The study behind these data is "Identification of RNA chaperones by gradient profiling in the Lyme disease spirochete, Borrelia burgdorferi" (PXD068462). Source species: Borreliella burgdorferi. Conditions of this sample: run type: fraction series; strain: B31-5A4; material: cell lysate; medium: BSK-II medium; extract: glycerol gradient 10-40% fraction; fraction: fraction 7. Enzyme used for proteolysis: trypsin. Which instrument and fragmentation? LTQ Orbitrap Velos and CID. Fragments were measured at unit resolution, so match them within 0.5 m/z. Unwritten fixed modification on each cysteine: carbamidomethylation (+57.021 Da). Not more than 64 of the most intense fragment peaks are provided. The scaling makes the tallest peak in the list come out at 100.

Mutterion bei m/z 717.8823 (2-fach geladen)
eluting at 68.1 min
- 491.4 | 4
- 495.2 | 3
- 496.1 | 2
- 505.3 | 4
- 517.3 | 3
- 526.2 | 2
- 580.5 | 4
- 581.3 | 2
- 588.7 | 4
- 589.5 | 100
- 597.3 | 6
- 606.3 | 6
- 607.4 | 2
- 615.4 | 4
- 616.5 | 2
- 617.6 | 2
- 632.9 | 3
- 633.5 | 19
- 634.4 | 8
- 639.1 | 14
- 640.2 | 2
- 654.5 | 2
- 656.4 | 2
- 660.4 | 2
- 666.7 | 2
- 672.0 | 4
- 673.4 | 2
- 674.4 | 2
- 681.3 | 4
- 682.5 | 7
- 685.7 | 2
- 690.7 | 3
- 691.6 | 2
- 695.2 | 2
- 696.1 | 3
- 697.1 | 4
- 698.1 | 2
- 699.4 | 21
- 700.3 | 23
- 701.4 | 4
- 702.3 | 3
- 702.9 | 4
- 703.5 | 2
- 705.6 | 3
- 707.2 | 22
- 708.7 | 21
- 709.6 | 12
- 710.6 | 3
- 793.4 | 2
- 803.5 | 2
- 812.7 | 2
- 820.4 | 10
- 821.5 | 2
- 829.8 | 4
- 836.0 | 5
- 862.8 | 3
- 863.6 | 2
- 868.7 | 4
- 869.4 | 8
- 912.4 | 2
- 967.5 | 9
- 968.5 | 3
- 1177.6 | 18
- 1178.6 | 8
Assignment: ASVPLFITTNSER
Chance of being right: 99%
Other possibilities: none in contention
PTMs: none; Formula: C63H103N17O21; Monoisotopic mass: 1433.7514 Da; Share of listed intensity explained: 52%; Bond coverage: 7 of 12; Protein match: Pyruvate kinase (pyk, O51323); Position in protein: 387-399; Observed mass: 1433.750 Da; Order taken from the database: A1-S2, P4-L5, N10-R13
Assignments: 589.5 [y10^2+], 707.2 [y6], 708.7 [p-18^2+], 1177.6 [y10], 639.1 [y11^2+], 820.4 [y7], 967.5 [y8], 1178.6 [y10 13C], 606.3 [y5], 597.3 [b6-18], 615.4 [b6], 505.3 [y4], 968.5 [y8 13C], 821.5 [y7 13C], 607.4 [y5 13C], 616.5 [b6 13C]